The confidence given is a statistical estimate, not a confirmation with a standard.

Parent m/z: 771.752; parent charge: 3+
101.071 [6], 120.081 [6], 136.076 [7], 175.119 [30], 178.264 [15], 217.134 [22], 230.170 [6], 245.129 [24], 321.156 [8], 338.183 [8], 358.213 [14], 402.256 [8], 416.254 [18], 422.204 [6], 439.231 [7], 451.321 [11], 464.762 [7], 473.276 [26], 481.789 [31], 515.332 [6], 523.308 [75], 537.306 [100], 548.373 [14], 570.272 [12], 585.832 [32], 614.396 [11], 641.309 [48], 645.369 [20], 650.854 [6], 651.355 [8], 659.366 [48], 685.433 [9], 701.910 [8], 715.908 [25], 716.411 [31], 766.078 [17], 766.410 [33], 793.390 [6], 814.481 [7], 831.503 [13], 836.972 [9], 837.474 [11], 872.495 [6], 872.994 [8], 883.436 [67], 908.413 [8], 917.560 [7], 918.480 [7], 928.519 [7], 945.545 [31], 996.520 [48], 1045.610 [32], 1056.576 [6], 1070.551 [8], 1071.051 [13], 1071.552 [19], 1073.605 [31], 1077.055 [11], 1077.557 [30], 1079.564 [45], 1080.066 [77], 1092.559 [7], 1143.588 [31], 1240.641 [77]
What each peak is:
- b7++, 537.306
- y10+, 1240.641
- y7+, 883.436
- y5+, 641.309
- b9++, 659.366
- y8+, 996.520
- p-NH3+++ iso1, 766.410
- b8++, 585.832
- a7+, 1045.610
- b7+, 1073.605
- b6+, 945.545
- b10++ iso1, 716.411
- y9+, 1143.588
- y1+, 175.119
- b6++, 473.276
- b10++, 715.908
- int. PF, 245.129
- int. PF-CO, 217.134
- b5++, 416.254
- p-NH3+++, 766.078
- int. PFL, 358.213
- b5+, 831.503
- y4+, 570.272
- b3-NH3+, 614.396
- b12++ iso1, 837.474
- b4-NH3+, 685.433
- b12++, 836.972
- y5++, 321.156
- b9-NH3++ iso1, 651.355
- y2+, 338.183
- b13++ iso1, 872.994
- imm(Y), 136.076
- y3+, 439.231
- b5-NH3+, 814.481
- b6-NH3++, 464.762
- b6-NH3+, 928.519
- b9-NH3++, 650.854
- b7-NH3+, 1056.576
- b13++, 872.495
- imm(F), 120.081
- imm(Q), 101.071
- y3-NH3+, 422.204
- b2-NH3+, 515.332
Sequences that fit:
1) (+304.21)-RAVAENQPFLIEAMTYR (99%)
Elemental formula: C97[13C]7H166N26[15N]2O29S
Calculated monoisotopic mass: 2312.2272 Da
Bond coverage: 11 of 16
Protein match: 2-oxoisovalerate dehydrogenase subunit alpha, mitochondrial (Bckdha, P50136)
Location: 313-329
Precursor neutral mass: 2312.234 Da

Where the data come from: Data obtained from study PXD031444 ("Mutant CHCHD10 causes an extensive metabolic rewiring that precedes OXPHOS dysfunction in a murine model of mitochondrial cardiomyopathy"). Sample species: Mus musculus. Sample details: material: heart. The protease used was trypsin. Spectra were recorded on Orbitrap Fusion Lumos using HCD fragmentation.